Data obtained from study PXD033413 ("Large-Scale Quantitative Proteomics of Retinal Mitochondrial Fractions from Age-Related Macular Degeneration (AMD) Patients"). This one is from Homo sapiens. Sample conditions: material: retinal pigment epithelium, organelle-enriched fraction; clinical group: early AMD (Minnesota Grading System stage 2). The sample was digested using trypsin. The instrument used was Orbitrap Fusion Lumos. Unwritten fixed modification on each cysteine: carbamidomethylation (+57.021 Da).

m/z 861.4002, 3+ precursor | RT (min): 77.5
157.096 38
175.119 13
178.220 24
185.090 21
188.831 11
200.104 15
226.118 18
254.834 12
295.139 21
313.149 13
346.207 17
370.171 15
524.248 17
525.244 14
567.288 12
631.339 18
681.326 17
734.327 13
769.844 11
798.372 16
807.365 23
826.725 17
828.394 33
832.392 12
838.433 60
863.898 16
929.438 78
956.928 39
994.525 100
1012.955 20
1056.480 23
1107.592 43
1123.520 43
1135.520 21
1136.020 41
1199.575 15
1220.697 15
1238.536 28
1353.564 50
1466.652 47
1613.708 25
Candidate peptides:
* SPQGTAQGELFLDDGHTFNYQTR (near certain)
Chemical formula: C112H164N32O39
Precursor error: -1.8 ppm
Intensity explained: 64%
Bond coverage: 16 of 22
Source protein: Neutral alpha-glucosidase AB (GANAB, Q14697)
Protein positions: 835-857
Measured neutral mass: 2581.179 Da
Termini: one end was not made by the enzyme
Interpreted peaks:
| m/z | ion |
|---|---|
| 175.12 | y1 |
| 567.29 | y4 |
| 681.33 | y5 |
| 828.39 | y6 |
| 929.44 | y7 |
| 1123.52 | y9 |
| 1238.54 | y10 |
| 1353.56 | y11 |
| 1466.65 | y12 |
| 1613.71 | y13 |
| 807.37 | y13++ |
| 863.90 | y14++ |
| 956.93 | y16++ |
| 1056.48 | y18++ |
| 1135.52 | y20++ |
| 1199.58 | y21++ |
| 185.09 | b2 |
| 313.15 | b3 |
| 370.17 | b4 |
| 525.24 | y8-NH3++ |
| 798.37 | y13-H2O++ |
| 295.14 | b3-H2O |
| 524.25 | b6-H2O |
| 157.10 | a2 |
| 226.12 | int PQ |
| 1136.02 | y20++ iso1 |